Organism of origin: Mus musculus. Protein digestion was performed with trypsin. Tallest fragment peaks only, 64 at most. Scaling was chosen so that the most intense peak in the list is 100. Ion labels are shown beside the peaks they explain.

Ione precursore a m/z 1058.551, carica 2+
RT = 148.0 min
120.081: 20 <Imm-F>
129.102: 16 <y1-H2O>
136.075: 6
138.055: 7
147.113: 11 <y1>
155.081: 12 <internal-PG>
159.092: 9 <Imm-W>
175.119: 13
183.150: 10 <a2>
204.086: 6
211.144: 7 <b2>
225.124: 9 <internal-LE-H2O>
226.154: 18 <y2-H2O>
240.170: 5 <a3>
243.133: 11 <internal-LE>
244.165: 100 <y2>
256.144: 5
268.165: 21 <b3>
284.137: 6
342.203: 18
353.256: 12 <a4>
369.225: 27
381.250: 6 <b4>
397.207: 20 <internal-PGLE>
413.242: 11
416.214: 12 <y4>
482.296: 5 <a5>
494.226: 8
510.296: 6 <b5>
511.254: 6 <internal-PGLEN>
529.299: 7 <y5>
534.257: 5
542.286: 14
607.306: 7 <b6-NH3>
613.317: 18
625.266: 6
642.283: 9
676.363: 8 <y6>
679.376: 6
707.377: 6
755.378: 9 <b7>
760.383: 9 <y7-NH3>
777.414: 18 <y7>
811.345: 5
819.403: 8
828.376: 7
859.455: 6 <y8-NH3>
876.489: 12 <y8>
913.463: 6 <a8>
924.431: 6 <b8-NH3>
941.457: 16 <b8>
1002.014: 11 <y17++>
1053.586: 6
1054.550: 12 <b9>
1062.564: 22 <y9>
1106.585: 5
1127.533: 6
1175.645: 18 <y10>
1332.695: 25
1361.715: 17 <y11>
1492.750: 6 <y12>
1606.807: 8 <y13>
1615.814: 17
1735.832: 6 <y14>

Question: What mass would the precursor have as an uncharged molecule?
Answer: In daltons, 2115.087, from (m/z − 1.00728) × 2.

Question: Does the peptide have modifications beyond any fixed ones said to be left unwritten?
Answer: Modifications to report: none.

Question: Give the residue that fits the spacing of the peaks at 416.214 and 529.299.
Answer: Gap: 113.085 | Match: leucine or isoleucine (L/I) | Residue mass: 113.084

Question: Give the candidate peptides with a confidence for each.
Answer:
1. LPGLENMWLWVTFLGDPK - 0.99

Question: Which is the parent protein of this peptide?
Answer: Glucose-6-phosphatase 3 (G6pc3, Q6NSQ9), residues 19 to 36.

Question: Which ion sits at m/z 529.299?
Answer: That peak, m/z 529.299, is y5: the last 5 residues (LGDPK), charge 1+.

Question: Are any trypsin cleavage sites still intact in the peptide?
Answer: Zero.